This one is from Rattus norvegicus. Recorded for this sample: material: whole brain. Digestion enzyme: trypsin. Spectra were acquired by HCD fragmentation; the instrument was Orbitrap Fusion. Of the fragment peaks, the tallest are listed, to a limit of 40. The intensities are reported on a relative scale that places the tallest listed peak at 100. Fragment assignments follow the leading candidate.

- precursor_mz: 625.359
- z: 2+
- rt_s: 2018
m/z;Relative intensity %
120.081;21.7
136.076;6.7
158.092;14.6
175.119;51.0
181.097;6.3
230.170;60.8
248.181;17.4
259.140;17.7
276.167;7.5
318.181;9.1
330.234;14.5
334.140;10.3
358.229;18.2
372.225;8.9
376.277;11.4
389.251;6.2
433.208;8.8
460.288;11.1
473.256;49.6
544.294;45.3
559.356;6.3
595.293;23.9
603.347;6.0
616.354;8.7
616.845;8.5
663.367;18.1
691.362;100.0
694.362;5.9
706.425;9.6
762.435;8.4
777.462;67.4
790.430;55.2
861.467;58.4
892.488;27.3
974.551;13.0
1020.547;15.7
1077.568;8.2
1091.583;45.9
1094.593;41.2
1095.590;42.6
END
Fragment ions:
b4	691.362
y7	777.462
tag ion	230.170
b6	861.467
b5	790.430
y1	175.119
b2	473.256
b3	544.294
y8	892.488
F immonium	120.081
b1	358.229
a4	663.367
y2-17	259.140
y1-17	158.092
a1	330.234
b7	974.551
y4	460.288
internal DAF	334.140
y6	706.425
internal AFV	318.181
y3-17	372.225
internal DAFV	433.208
p-18^2+	616.354
p-17^2+	616.845
a5	762.435
y2	276.167
y5	559.356
y3	389.251
Proposed peptides:
* [+229.1629]-QDAFVALTR, 0.99
Mods: a TMT 6/10/11-plex tag on the N-terminus | Monoisotopic mass: 1248.7029 Da | Share of listed intensity explained: 76% | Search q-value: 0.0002 | Neutral mass: 1248.703 Da